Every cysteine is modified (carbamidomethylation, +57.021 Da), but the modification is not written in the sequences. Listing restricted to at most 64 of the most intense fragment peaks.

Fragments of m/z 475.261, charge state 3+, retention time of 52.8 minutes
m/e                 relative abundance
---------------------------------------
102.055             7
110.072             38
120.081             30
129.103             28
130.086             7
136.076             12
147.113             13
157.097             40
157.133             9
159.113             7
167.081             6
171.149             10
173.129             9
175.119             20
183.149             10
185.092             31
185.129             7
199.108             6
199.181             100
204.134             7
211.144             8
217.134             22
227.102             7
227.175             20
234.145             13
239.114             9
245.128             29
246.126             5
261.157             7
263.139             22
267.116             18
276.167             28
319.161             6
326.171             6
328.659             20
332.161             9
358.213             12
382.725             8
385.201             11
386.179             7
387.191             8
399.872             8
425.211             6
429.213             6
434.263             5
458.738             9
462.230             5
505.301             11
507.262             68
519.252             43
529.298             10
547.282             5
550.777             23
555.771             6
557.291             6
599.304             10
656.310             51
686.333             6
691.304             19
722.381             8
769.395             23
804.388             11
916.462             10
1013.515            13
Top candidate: LIPSPFLHGGETR [confident, 99%]
Intensity explained: 68%; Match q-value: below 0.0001; From protein: Hydrolase, alpha/beta fold family (MXAN_0220, Q1DFS1); Protein positions: 286-298; Protein's organism: Myxococcus xanthus; Neutral mass: 1422.761 Da
Ion assignments: 102.06 [imm. E], 110.07 [imm. H], 120.08 [imm. F], 157.10 [internal PS-CO], 167.08 [internal PS-H2O], 175.12 [y_1], 183.15 [internal IP-CO], 185.09 [internal PS], 199.18 [a_2], 211.14 [internal IP], 217.13 [internal PF-CO], 227.18 [b_2], 245.13 [internal PF], 276.17 [y_2], 328.66 [y_6++], 332.16 [internal SPF], 358.21 [internal PFL], 385.20 [y_7++], 399.87 [y_11+++], 429.21 [internal PSPF], 458.74 [y_8++], 462.23 [y_4], 507.26 [y_9++], 519.25 [y_5], 550.78 [y_10++], 599.30 [y_11++], 656.31 [y_6], 769.40 [y_7], 916.46 [y_8], 1013.52 [y_9]

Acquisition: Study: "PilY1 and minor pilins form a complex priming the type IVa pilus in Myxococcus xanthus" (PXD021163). The sample was prepared from Myxococcus xanthus DK 1622. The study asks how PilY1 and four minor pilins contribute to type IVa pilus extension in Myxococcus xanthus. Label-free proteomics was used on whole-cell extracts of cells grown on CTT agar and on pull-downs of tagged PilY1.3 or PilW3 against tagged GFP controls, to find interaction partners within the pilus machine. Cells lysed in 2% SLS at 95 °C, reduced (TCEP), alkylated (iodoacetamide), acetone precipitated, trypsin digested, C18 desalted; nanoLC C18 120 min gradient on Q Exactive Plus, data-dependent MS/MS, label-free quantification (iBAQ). Sample details: strain: DK1622 derivative. The protease here was trypsin.